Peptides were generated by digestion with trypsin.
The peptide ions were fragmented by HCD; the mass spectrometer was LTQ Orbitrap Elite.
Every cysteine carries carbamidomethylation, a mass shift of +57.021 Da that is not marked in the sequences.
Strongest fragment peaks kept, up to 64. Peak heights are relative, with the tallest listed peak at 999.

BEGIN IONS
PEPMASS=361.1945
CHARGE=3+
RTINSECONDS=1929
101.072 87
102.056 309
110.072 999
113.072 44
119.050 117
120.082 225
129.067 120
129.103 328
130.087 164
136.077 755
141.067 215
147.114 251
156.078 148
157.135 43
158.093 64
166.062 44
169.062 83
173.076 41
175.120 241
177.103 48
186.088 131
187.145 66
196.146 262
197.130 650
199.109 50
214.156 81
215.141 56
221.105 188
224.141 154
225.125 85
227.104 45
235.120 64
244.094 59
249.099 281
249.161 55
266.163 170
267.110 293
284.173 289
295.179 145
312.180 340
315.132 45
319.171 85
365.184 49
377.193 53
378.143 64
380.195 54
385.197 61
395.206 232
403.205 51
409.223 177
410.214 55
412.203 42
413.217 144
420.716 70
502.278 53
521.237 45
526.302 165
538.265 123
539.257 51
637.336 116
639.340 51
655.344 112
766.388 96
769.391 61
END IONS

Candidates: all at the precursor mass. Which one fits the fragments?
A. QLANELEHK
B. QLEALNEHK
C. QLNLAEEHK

Which one? A, QLANELEHK.

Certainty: 99%
Assigned peaks:
101.072 a_1
102.056 imm(E)
110.072 imm(H)
129.103 y_1-H2O
130.087 y_1-NH3
147.114 y_1
214.156 a_2
224.141 b_2-H2O
225.125 b_2-NH3
266.163 y_2-H2O
284.173 y_2
295.179 b_3-H2O
315.132 ANE internal
319.171 y_5-H2O(2+)
380.195 LEH internal
385.197 y_6(2+)
395.206 y_3-H2O
409.223 b_4-H2O
412.203 y_7-NH3(2+)
413.217 y_3
420.716 y_7(2+)
526.302 y_4
538.265 b_5-H2O
637.336 y_5-H2O
655.344 y_5
769.391 y_6